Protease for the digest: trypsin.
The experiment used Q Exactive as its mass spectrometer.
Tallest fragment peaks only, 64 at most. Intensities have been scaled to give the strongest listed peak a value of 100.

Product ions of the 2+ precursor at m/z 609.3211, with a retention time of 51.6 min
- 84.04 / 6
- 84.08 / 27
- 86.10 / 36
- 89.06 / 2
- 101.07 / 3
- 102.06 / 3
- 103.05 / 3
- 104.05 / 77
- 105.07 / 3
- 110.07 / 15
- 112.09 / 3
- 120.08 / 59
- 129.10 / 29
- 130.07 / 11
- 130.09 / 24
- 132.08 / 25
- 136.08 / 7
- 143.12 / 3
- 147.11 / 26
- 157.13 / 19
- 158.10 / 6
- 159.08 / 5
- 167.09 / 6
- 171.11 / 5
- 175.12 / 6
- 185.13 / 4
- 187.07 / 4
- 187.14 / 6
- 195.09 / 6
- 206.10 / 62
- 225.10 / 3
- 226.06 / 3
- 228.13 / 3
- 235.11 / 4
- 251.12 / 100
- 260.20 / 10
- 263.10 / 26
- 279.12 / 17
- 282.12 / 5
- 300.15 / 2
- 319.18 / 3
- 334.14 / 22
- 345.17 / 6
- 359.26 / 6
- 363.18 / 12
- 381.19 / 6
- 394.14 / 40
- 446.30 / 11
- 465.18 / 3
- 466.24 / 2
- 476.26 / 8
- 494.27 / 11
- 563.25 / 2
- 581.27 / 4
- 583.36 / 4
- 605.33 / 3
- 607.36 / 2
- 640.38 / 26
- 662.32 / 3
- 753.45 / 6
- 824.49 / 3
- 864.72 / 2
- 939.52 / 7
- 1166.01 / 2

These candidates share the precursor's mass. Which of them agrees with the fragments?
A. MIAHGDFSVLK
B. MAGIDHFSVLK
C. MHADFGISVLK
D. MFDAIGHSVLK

D fits best. Matching the b and y ions to the spectrum gives 4 for A, 4 for B, 4 for C and 12 for D.

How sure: 99%
Peak labels:
m/z 147.11: y(1)
m/z 260.20: y(2)
m/z 359.26: y(3)
m/z 446.30: y(4)
m/z 583.36: y(5)
m/z 640.38: y(6)
m/z 753.45: y(7)
m/z 824.49: y(8)
m/z 939.52: y(9)
m/z 279.12: b(2)
m/z 394.14: b(3)
m/z 465.18: b(4)
m/z 129.10: y(1)-H2O
m/z 130.09: y(1)-NH3
m/z 251.12: a(2)
m/z 143.12: int(IG-CO)
m/z 157.13: int(AI-CO)
m/z 159.08: int(DA-CO)
m/z 167.09: int(GH-CO)
m/z 171.11: int(IG)
m/z 185.13: int(AI)
m/z 187.07: int(DA)
m/z 195.09: int(GH)
m/z 225.10: int(HS)
m/z 235.11: int(FD-CO)
m/z 263.10: int(FD)
m/z 282.12: int(GHS)
m/z 300.15: int(DAI)
m/z 334.14: int(FDA)
m/z 381.19: int(GHSV)
m/z 84.08: imm K-NH3
m/z 86.10: imm L/I
m/z 104.05: imm M
m/z 110.07: imm H
m/z 120.08: imm F